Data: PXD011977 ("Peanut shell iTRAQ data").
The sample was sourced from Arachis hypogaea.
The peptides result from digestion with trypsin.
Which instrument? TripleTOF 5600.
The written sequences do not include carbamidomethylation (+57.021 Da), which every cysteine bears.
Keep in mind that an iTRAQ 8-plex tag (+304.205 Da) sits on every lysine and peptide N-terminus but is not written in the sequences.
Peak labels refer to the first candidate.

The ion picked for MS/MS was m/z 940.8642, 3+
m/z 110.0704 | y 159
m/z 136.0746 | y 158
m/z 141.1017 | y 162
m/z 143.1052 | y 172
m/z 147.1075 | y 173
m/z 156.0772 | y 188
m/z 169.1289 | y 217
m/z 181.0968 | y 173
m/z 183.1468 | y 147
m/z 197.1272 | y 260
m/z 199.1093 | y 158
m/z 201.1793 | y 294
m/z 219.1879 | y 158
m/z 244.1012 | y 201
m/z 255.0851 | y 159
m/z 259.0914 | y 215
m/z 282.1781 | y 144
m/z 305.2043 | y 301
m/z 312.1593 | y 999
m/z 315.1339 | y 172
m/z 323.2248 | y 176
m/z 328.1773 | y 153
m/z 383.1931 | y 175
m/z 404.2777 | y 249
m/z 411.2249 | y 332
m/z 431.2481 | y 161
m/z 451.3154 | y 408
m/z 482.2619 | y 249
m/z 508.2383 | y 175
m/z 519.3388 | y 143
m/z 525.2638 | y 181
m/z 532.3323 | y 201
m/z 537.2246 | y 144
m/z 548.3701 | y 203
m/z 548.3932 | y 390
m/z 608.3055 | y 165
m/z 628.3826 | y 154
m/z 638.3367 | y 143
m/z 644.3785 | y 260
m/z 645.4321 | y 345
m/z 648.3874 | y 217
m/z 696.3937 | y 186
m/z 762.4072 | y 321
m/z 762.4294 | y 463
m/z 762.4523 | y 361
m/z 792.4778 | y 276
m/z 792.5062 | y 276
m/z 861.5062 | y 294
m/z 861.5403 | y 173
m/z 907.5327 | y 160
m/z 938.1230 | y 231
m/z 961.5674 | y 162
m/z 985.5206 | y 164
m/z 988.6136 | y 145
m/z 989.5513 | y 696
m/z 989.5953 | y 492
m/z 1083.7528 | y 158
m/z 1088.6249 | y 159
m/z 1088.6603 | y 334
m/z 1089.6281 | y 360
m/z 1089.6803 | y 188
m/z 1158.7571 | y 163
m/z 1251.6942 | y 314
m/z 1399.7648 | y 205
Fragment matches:
- 156.0772: y1
- 1251.6942: y11
- 519.3388: b2
- 648.3874: b3
- 762.4294: b4
- 861.5062: b5
- 989.5513: b6
- 1088.6249: b7
- 1399.7648: b10
- 608.3055: y5-NH3
- 961.5674: a6
- 110.0704: immonium H
Best match: TLENVQVPVDVAPTFPIANEILH
P(correct): 90%
Modified residues: only the fixed ones | Formula: C122[13C]7H206N31[15N]O38 | Calculated monoisotopic mass: 2819.5376 Da | Precursor mass error: +11.8 ppm | Cleavages seen: 9 of 22 | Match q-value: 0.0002 | Protein match: Nudix hydrolase 3 (Ahy_B04g068966, A0A444ZBA7) | Observed mass: 2819.571 Da | Stretches of unproven order: T1-L2, P8-D10, V11-A12, P13-L22